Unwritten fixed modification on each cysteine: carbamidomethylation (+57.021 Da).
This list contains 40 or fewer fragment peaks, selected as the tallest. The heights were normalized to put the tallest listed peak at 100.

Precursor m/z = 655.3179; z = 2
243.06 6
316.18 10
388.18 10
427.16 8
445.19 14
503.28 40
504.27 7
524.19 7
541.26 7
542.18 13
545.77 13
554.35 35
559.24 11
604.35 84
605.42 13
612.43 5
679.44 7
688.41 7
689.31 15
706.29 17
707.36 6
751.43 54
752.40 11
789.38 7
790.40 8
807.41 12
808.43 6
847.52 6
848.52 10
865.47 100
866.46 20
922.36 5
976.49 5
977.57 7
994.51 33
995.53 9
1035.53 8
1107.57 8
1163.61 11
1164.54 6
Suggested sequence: SDLENFTDLQK
Reliability: 0.99
Also possible: -
Molecular formula: C56H88N14O22
Mass error: +1.1 ppm
Intensity explained: 94%
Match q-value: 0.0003
From protein: Lipoprotein (mhp378, Q600S6)
Protein's organism: Mesomycoplasma hyopneumoniae
Precursor neutral mass: 1308.621 Da
Ion assignments:
b3: 316.18
y3: 388.18
b4-H2O: 427.16
b4: 445.19
y4: 503.28
y4 isotope: 504.27
b5-H2O: 541.26
b5-NH3: 542.18
y9++: 554.35
b5: 559.24
y5: 604.35
y5 isotope: 605.42
b6-H2O: 688.41
b6-NH3: 689.31
b6: 706.29
b6 isotope: 707.36
y6: 751.43
y6 isotope: 752.40
b7-H2O: 789.38
b7-NH3: 790.40
b7: 807.41
b7 isotope: 808.43
y7-H2O: 847.52
y7-NH3: 848.52
y7: 865.47
y7 isotope: 866.46
b8: 922.36
y8-H2O: 976.49
y8-NH3: 977.57
y8: 994.51
y8 isotope: 995.53
b9: 1035.53
y9: 1107.57
b10: 1163.61
b10 isotope: 1164.54

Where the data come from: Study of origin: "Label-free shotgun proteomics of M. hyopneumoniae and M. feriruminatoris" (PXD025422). Species listed for the study: Mesomycoplasma hyopneumoniae 232 and Mycoplasma feriruminatoris. The sample: strain: 232; material: cells; medium: Hayflick medium without glucose with 0.5% sodium pyruvate; time: 48 h growth. The proteins had been digested by trypsin. Mass spectrometer: LTQ Orbitrap Velos. Fragmentation method: CID. Fragment m/z values are accurate only to about 0.5.